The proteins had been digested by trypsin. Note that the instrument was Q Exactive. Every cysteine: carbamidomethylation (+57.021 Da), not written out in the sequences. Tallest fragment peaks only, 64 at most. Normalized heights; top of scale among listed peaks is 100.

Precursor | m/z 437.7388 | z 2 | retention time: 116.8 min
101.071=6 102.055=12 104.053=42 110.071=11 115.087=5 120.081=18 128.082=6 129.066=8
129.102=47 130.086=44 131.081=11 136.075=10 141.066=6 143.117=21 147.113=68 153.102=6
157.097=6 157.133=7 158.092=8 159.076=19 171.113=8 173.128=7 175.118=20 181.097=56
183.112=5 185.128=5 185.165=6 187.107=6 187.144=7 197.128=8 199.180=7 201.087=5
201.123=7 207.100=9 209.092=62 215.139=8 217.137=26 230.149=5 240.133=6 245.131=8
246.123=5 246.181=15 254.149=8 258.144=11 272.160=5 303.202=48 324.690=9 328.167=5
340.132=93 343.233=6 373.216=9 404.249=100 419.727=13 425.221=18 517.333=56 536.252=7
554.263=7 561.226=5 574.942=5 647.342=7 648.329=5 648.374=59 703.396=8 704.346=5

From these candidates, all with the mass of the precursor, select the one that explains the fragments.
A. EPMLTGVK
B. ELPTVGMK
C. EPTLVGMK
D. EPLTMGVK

A
Matched b and y ion counts: 8 for A, 2 for B, 4 for C and 6 for D.

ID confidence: 0.99
Interpreted peaks: a1 = 102.055, Imm-M = 104.053, y1-H2O = 129.102, y1-NH3 = 130.086, internal TG-CO = 131.081, internal TG-H2O = 141.066, y1 = 147.113, internal GV = 157.097, internal TG = 159.076, internal LT-CO = 187.144, internal LT-H2O = 197.128, b2-H2O = 209.092, internal LT = 215.139, internal ML-CO = 217.137, internal TGV-H2O = 240.133, internal ML = 245.131, y2 = 246.181, internal LTG-H2O = 254.149, internal TGV = 258.144, internal LTG = 272.160, y3 = 303.202, y6 2+ = 324.690, b3-H2O = 340.132, y7 2+ = 373.216, y4 = 404.249, y5 = 517.333, b5-H2O = 554.263, y6 = 648.374